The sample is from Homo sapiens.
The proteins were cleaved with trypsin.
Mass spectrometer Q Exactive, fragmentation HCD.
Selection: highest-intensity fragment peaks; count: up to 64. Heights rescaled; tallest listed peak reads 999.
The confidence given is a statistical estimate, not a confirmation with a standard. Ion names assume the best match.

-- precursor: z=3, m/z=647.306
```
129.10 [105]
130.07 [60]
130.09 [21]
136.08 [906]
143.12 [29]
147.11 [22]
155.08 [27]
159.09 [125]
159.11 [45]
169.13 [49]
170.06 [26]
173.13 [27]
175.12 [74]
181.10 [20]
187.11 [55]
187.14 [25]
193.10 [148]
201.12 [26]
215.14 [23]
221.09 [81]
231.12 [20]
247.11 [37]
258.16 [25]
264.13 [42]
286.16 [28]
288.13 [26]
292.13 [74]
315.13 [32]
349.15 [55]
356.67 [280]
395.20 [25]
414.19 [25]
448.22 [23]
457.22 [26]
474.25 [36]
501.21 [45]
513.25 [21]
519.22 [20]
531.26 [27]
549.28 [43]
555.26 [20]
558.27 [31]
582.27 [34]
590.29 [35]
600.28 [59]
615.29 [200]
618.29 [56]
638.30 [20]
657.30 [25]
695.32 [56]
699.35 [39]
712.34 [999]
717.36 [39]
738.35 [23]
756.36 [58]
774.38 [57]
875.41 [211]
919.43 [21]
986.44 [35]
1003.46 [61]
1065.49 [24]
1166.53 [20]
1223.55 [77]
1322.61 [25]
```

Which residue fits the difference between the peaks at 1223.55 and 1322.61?
The spacing of 99.06 matches valine (V), whose residue mass is 99.07.

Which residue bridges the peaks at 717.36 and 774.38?
The distance between the peaks is 57.02, which fits the residue mass of glycine (G), 57.02.

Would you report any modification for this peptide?
No, none to report.

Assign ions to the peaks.
395.20 y3 +RGY; 558.27 y4 +Y; 615.29 y5 +G; 712.34 y6 +P; 356.67 y6++; 875.41 y7 +Y; 1003.46 y8 +Q; 1166.53 y9 +Y; 1223.55 y10 +G; 1322.61 y11 +V; 187.11 b2 +VS; 618.29 b6; 717.36 b7 +V; 774.38 b8 +G; 1065.49 b10 +YQ; 221.09 y2-H2O; 695.32 y6-NH3; 986.44 y8-NH3; 414.19 b5-H2O; 600.28 b6-H2O; 699.35 b7-H2O; 756.36 b8-H2O; 919.43 b9-H2O; 159.11 a2; 590.29 a6; 155.08 PG internal; 264.13 YQ-CO internal; 286.16 WV internal; 288.13 TW internal; 292.13 YQ internal; 349.15 GYQ internal; 448.22 VGYQ internal; 474.25 PGYR internal; 531.26 PGYRG internal; 136.08 imm Y; 159.09 imm W

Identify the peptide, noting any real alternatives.
VSSGTWVGYQYPGYRGY
Conf.: high
Runners-up: none

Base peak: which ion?
At m/z 712.34 the ion is y6, which denotes the last 6 residues (PGYRGY), charge 1+.

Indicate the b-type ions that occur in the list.
b2, b6, b7, b8 and b10.

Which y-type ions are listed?
y3, y4, y5, y6, y7, y8, y9, y10 and y11.